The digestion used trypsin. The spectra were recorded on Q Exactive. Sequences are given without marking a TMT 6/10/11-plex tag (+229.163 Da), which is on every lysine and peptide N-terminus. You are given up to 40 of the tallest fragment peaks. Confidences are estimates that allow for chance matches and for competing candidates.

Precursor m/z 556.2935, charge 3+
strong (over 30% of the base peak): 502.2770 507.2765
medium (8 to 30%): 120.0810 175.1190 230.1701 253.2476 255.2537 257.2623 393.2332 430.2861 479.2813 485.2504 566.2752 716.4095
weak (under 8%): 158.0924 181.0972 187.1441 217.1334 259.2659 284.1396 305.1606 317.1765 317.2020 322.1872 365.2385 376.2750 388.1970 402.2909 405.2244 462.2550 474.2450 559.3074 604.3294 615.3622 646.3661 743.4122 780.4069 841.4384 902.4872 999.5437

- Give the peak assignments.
  175.12 is y1, 322.19 is y2, 566.28 is y4, 780.41 is y6, 393.23 is b1, 507.28 is b2, 604.33 is b3, 158.09 is y1-NH3, 305.16 is y2-NH3, 405.22 is y3-CH4SO, 502.28 is y4-CH4SO, 615.36 is y5-CH4SO, 716.41 is y6-CH4SO, 902.49 is y7-CH4SO, 999.54 is y8-CH4SO, 365.24 is a1, 479.28 is a2, 284.14 is int PW, 120.08 is imm. F, 230.17 is intact tag

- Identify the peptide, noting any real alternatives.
  YNPPWTIPM[Oxidation]FR
Assignment confidence: 99%

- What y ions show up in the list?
  y1, y2, y4 and y6.